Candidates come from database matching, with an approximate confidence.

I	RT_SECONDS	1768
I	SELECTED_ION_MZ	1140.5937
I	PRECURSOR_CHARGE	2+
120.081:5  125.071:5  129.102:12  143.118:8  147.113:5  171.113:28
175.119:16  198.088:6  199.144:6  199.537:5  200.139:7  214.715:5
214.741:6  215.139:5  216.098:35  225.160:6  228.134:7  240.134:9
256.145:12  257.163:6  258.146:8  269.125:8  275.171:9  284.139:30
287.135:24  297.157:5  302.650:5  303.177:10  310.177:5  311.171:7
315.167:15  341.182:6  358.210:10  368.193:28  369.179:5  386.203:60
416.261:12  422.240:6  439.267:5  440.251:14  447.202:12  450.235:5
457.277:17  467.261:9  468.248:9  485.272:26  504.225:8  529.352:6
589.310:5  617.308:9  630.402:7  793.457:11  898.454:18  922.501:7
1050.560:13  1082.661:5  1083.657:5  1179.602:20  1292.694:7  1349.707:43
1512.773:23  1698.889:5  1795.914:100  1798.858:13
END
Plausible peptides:
* VASQVPWYGIEQEYTLLQR | 0.99
Chemical formula: C105H158N26O31; Theoretical neutral mass: 2279.1586 Da; Precursor mass error: +6.2 ppm; Intensity explained: 81%; Bond coverage: 15 of 18; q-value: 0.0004; Protein: Glutamine synthetase (LOC100842712, I1J2T4); Location: 177-195; Species: Brachypodium distachyon; Order taken from the database: V1-A2, P6-W7, Y14-T15
Peak annotations: 143.118 is a2; 171.113 is b2; 175.119 is y1; 198.088 is int. SQ-H2O; 200.139 is int. QV-CO; 215.139 is int. TL; 216.098 is int. SQ; 228.134 is int. QV; 240.134 is b3-H2O; 256.145 is int. PW-CO; 258.146 is b3; 269.125 is int. ASQ-H2O; 284.139 is int. PW; 287.135 is int. ASQ; 297.157 is int. SQV-H2O; 303.177 is y2; 315.167 is int. SQV; 358.210 is a4; 368.193 is b4-H2O; 369.179 is b4-NH3; 386.203 is b4; 416.261 is y3; 447.202 is int. PWY; 457.277 is a5; 467.261 is b5-H2O; 468.248 is b5-NH3; 485.272 is b5; 504.225 is int. PWYG; 529.352 is y4; 617.308 is int. PWYGI; 793.457 is y6; 898.454 is y14^2; 922.501 is y7; 1050.560 is y8; 1179.602 is y9; 1292.694 is y10; 1349.707 is y11; 1512.773 is y12; 1795.914 is y14

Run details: The sample is from Brachypodium distachyon. Sample conditions: material: leaf; health: healthy; extract: co-immunoprecipitation eluate, in-gel trypsin digest. The proteins had been digested by trypsin. Spectra were acquired by HCD fragmentation; the instrument was Q Exactive HF.